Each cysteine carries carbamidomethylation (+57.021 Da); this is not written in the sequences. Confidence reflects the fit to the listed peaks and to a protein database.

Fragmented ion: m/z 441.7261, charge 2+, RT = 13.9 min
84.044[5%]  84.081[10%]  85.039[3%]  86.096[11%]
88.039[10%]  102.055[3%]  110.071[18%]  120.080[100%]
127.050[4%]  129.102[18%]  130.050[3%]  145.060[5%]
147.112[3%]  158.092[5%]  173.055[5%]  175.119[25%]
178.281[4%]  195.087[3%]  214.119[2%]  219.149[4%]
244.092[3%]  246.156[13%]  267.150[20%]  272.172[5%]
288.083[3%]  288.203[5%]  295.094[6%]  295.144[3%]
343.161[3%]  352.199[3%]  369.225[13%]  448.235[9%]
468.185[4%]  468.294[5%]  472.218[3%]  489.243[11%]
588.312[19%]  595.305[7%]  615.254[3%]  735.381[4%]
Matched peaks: 84.044 immonium E-18 | 102.055 immonium E | 120.080 immonium F | 158.092 y1-17 | 175.119 y1 | 214.119 int VN | 244.092 int NE | 246.156 y2 | 267.150 a2 | 295.144 b2 | 343.161 int VNE | 472.218 y4-17 | 489.243 y4 | 588.312 y5 | 735.381 y6
What it could be:
- FFVNEAR (0.98)
Modified residues: none; Calculated monoisotopic mass: 881.4396 Da; Precursor error: -2.2 ppm; Protein match: Gamma-glutamyl hydrolase (GGH, Q92820); Taxon: Homo sapiens; Termini: one end was not made by the enzyme; Order not shown by the fragments: N4-E5

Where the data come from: This one is from Homo sapiens. The sample: material: conditioned medium; strain: follower subpopulation. Digested with trypsin. The peptide ions were fragmented by HCD; the mass spectrometer was Thermo Orbitrap Fusion Lumos Tribrid.